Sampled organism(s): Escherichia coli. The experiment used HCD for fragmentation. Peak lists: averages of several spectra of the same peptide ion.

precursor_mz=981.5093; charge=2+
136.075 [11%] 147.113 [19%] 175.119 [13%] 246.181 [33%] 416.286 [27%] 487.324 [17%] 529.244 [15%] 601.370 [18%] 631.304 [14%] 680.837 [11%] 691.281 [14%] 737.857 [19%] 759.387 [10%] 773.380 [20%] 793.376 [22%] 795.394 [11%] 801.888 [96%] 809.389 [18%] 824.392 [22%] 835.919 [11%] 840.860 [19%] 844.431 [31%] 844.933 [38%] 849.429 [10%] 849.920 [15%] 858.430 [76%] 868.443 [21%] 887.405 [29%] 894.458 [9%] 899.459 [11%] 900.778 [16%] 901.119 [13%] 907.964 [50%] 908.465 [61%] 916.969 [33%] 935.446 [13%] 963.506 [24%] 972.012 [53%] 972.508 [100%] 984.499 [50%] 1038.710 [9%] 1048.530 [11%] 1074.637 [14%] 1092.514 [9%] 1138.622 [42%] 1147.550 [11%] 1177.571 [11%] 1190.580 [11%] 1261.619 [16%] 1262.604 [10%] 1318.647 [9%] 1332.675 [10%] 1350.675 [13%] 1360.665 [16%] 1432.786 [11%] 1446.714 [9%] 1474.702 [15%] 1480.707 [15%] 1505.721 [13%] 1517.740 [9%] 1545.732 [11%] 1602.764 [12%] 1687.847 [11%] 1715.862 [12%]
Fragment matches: 147.11 -> y(1) +K; 246.18 -> y(2) +V; 416.29 -> y(4) +GI; 487.32 -> y(5) +A; 529.24 -> b(5); 887.41 -> b(8) +RSD; 1147.55 -> b(10) +LF; 631.30 -> b(11)(2+) +N; 1360.67 -> b(12) +V; 680.84 -> b(12)(2+); 793.38 -> b(15)-H2O(2+); 849.92 -> b(16)-H2O(2+); 899.46 -> b(17)-H2O(2+); 1332.68 -> a(12); 972.51 -> precursor-H2O(2+)
Peptide: KPGMDRSDLFNVN(deam)AGIVK
Estimated probability: 95%
Chemical formula: C85H140N24O27S
Calculated mass: 1961.0040 Da
Intensity explained: 25%
From protein: Malate dehydrogenase (mdh, P61889)
Protein's organism: Escherichia coli
Order taken from the database: K1-D5, R6-D8, L9-F10, G15-I16